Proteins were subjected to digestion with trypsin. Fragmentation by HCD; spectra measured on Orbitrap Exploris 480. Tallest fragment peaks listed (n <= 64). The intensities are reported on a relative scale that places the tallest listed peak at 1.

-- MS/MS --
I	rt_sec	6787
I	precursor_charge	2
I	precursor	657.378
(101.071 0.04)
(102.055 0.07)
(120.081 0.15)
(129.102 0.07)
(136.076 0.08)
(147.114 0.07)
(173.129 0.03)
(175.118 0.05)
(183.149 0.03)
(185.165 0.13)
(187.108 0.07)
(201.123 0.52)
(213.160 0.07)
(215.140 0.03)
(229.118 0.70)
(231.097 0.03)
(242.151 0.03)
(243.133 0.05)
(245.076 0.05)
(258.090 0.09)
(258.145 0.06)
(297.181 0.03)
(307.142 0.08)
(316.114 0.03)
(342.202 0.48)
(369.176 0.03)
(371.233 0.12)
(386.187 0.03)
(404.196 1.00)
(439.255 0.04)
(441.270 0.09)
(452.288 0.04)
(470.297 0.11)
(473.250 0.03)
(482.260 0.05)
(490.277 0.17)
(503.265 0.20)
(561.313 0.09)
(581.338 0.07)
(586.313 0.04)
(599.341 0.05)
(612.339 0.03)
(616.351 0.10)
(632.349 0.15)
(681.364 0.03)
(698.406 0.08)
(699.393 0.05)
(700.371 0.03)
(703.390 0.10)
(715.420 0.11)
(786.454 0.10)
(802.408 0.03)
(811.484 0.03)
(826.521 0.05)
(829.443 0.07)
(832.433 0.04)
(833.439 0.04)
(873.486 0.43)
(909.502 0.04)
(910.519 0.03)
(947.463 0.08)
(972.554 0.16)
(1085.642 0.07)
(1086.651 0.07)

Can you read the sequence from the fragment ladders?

Neutral mass 1312.741 Da (precursor m/z 657.378, 2+).

Here is the y series, read from the C-terminus and starting from water plus a proton (19.018):
y1 147.114: +128.096 = K
y2 307.142: +160.028 = C(+57.02)
y3 404.196: +97.054 = P
y4 503.265: +99.069 = V
y5 616.351: +113.086 = L/I
y6 715.420: +99.069 = V
y7 786.454: +71.034 = A
y8 873.486: +87.032 = S
y9 972.554: +99.068 = V
y10 1085.642: +113.088 = L/I
Remaining mass between the last y ion and MH+: 228.11 = possibly D + L/I, or E + V, or M + P

Stepping through the b ions from the N-terminus, beginning from a proton (1.007):
b2 229.118: +228.111 = possibly D + L/I, or E + V, or M + P
b3 342.202: +113.084 = L/I
b4 441.270: +99.068 = V
b6 599.341: +158.071 = possibly A + S, or G + T
b7 698.406: +99.065 = V
b8 811.484: +113.078 = L/I

Reading, N- to C-terminus: <228.111>LVSAVLVPC(cam)K (unresolved stretches are given as masses). Mass does not tell L from I, so L stands for either.

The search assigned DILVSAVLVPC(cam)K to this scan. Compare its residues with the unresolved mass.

228.111 Da is DI, whose residues add up to 228.111.
The peptide's calculated mass is 1312.742 Da.

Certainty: 0.99
Peak identities: 147.114 (y1), 307.142 (y2), 404.196 (y3), 503.265 (y4), 616.351 (y5), 715.420 (y6), 786.454 (y7), 873.486 (y8), 972.554 (y9), 1085.642 (y10), 229.118 (b2), 342.202 (b3), 441.270 (b4), 599.341 (b6), 698.406 (b7), 811.484 (b8), 129.102 (y1-H2O), 386.187 (y3-H2O), 201.123 (a2), 185.165 (int LV-CO), 187.108 (int VS), 213.160 (int LV), 258.090 (int PC(cam)), 258.145 (int VSA), 1086.651 (y10+i)
Likely interfering peptide: IELQQSPLLDEAAAPAFR/3 at m/z 657.02, with 175.118 (y1), 243.133 (b2), 490.277 (y4), 561.313 (y5), 612.339 (b5), 632.349 (y6), 703.390 (y7), 832.433 (y8), 909.502 (b8), 947.463 (y9)